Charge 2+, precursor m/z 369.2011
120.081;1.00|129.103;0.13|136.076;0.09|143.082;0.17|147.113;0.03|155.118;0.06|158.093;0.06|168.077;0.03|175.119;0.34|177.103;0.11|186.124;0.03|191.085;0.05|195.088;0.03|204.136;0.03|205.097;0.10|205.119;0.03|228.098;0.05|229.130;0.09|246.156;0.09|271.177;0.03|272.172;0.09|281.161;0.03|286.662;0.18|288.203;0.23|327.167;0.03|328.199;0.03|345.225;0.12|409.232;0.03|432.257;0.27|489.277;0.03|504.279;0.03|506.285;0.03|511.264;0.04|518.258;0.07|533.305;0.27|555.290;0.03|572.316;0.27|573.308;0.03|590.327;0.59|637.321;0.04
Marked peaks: immonium F = 120.081 | y6 = 590.327 | y1 = 175.119 | y4 = 432.257 | y6-H2O = 572.316 | y5 = 533.305 | y6-H2O++ = 286.662 | y3 = 345.225 | a2 = 177.103 | b2 = 205.097 | y2 = 246.156 | y2-NH3 = 229.130 | y1-NH3 = 158.093 | y3-NH3 = 328.199
Top candidate: FGTSVAR - confident, 99%
Mods: none; Elemental formula: C32H52N10O10; Monoisotopic mass: 736.3868 Da; Matched intensity: 71%; Bonds covered: 6 of 6; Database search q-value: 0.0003; Precursor neutral mass: 736.388 Da

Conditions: Species sampled: Moorella thermoacetica ATCC 39073. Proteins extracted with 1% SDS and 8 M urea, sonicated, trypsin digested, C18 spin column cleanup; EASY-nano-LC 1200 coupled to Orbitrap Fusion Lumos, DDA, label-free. Sample details: strain: ATCC 39073. The digest was prepared with trypsin. The fragmentation method was HCD, and the measurements were made on Orbitrap Fusion Lumos.